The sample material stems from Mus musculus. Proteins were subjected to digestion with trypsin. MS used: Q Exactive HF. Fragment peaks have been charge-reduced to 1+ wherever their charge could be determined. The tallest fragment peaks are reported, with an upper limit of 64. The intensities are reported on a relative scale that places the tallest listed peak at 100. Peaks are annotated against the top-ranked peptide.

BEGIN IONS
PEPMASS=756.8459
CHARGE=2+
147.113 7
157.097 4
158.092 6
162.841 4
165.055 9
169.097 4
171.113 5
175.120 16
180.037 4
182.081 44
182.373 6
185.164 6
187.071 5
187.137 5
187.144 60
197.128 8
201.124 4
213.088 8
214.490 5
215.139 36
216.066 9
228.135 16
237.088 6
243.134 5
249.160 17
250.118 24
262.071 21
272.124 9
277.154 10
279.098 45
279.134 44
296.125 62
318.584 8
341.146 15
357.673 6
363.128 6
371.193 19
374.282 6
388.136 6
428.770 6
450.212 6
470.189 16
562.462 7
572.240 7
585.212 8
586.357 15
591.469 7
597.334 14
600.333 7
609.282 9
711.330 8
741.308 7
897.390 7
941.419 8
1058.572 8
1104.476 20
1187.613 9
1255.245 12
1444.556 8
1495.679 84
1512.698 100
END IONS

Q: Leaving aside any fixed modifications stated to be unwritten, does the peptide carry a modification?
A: Modifications to report: none.

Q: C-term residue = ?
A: Tyrosine (Y).

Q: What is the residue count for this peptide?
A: The peptide is 13 residues long.

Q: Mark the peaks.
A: y1 (182.081), y2 (296.125), b2 (157.097), b4 (371.193), b7 (711.330), b9 (941.419), b10 (1104.476), y2-17 (279.098), int(GVD) (272.124), int(PDQ) (341.146), int(PDQE) (470.189)

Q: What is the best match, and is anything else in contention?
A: VGVDPDQETYINY
How sure: confident
Alternative assignments: none found

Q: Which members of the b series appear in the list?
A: b2, b4, b7, b9 and b10.

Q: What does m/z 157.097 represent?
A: m/z: 157.097 | Ion: b2 | Description: the first 2 residues (VG), charge 1+

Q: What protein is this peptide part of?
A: Leucine-rich PPR motif-containing protein, mitochondrial (Lrpprc, Q6PB66), residues 467 to 479.

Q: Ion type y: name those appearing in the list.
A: y1 and y2.